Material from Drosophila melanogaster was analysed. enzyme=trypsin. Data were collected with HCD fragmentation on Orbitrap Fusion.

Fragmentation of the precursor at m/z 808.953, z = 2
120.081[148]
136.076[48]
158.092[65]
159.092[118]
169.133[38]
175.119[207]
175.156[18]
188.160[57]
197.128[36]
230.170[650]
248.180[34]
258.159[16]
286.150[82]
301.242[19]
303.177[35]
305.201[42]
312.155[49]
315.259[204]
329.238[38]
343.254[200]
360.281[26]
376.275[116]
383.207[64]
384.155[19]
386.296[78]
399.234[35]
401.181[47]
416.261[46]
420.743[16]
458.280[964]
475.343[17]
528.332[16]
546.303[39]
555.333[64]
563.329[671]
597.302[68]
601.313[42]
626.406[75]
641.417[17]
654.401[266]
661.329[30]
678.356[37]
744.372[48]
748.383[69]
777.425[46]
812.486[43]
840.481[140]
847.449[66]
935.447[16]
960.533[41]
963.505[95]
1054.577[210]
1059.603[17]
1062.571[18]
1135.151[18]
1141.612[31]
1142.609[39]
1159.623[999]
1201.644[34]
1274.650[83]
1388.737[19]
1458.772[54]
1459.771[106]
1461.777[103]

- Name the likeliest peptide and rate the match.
  [TMT6plex]-LDPVWVDFLGAR
Assignment confidence: 99%

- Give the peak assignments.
  - 175.119: y1
- 303.177: y3
- 416.261: y4
- 563.329: y5
- 678.356: y6
- 777.425: y7
- 963.505: y8
- 1062.571: y9
- 1159.623: y10
- 1274.650: y11
- 343.254: b1
- 458.280: b2
- 555.333: b3
- 654.401: b4
- 840.481: b5
- 1054.577: b7
- 1201.644: b8
- 158.092: y1-NH3
- 286.150: y3-NH3
- 399.234: y4-NH3
- 546.303: y5-NH3
- 661.329: y6-NH3
- 1141.612: y10-H2O
- 315.259: a1
- 626.406: a4
- 812.486: a5
- 169.133: PV-CO internal
- 197.128: PV internal
- 312.155: DPV internal
- 383.207: PVW internal
- 401.181: WVD internal
- 597.302: PVWVD internal
- 744.372: PVWVDF internal
- 120.081: Imm-F
- 159.092: Imm-W
- 230.170: intact tag
- 1142.609: y10-H2O M+1